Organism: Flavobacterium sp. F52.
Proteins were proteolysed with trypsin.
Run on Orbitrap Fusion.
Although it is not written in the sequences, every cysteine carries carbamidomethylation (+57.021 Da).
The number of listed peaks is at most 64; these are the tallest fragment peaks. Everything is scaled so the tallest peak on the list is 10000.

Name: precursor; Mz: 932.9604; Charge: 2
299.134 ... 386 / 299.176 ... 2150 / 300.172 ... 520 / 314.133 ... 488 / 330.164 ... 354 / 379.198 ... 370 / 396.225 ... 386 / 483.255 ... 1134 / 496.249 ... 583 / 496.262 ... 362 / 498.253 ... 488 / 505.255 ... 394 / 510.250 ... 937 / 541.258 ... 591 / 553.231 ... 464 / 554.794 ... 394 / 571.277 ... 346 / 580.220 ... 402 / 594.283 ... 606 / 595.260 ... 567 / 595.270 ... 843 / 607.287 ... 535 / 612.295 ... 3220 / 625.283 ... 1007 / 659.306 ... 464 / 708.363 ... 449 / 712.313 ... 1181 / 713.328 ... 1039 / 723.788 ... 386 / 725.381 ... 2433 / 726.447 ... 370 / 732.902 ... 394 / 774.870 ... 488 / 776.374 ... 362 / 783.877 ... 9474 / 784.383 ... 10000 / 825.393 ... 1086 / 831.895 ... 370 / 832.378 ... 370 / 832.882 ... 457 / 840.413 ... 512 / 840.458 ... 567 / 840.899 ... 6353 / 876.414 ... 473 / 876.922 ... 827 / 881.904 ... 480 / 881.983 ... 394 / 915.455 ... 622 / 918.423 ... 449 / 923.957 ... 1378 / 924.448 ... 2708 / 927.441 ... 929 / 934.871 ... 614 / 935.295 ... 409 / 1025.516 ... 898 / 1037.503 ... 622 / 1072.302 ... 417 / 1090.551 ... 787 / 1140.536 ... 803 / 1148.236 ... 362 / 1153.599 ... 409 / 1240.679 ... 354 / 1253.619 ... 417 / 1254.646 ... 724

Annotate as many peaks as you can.
510.250 [y4]; 625.283 [y5 +D]; 712.313 [y6 +S]; 825.393 [y7 +L]; 1025.516 [y9 +SL]; 1140.536 [y10 +D]; 1253.619 [y11 +I]; 783.877 [y14++ +PSE]; 840.899 [y15++ +N]; 876.414 [y16++ +A]; 299.176 [b3 +IAN]; 396.225 [b4 +P]; 483.255 [b5 +S]; 612.295 [b6 +E]; 725.381 [b7 +I]; 840.413 [b8 +D]; 927.441 [b9 +S]; 1153.599 [b11 +LL]; 774.870 [y14-H2O++]; 831.895 [y15-H2O++]; 832.378 [y15-NH3++]; 379.198 [b4-NH3]; 594.283 [b6-H2O]; 595.270 [b6-NH3]; 708.363 [b7-NH3]; 923.957 [p-H2O++]; 924.448 [p-NH3++]; 299.134 [internal NPS]; 314.133 [internal PSE]; 330.164 [internal SEI]; 784.383 [y14++ isotope]; 832.882 [y15-NH3++ isotope]; 876.922 [y16++ isotope]

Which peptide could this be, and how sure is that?
IANPSEIDSLLSDEAYK, high, 99%